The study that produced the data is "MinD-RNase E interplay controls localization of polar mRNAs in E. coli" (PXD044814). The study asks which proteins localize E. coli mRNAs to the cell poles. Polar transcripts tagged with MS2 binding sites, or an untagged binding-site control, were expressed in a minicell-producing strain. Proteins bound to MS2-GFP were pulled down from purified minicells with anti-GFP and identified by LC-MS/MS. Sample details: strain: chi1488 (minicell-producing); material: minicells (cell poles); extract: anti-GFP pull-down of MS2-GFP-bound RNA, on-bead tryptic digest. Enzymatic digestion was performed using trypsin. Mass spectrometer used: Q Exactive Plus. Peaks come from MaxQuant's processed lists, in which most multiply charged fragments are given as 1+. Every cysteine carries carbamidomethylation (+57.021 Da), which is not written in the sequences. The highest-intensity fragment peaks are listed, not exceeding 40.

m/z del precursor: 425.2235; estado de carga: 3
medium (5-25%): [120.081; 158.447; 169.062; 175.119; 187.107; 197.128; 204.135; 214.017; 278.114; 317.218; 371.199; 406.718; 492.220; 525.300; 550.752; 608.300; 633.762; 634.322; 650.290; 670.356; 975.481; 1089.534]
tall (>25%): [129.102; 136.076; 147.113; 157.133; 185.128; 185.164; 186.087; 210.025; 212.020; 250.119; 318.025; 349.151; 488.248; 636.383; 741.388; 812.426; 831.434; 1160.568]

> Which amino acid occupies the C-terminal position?
That is lysine (K).

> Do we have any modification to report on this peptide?
None.

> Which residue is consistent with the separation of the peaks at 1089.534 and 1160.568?
It works out to 71.034, which fits alanine (A) (residue mass 71.037).

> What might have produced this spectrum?
LANYAATHDIGK 99%

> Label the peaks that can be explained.
129.102: y1-H2O, 136.076: immonium Y, 147.113: y1, 157.133: a2, 185.128: b2, 186.087: int AN, 187.107: y2-NH3, 204.135: y2, 250.119: int NY-CO, 278.114: int NY, 317.218: y3, 349.151: int ANY, 371.199: y7(2+), 406.718: y8(2+), 488.248: y9(2+), 670.356: y6, 741.388: y7, 812.426: y8, 975.481: y9, 1089.534: y10, 1160.568: y11

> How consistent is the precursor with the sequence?
Compared with the calculated m/z (425.2227), the error amounts to +1.9 ppm.

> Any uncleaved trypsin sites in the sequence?
No site was missed.

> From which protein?
Peptidoglycan D,D-transpeptidase MrdA (mrdA, P0AD67), residues 196 to 207.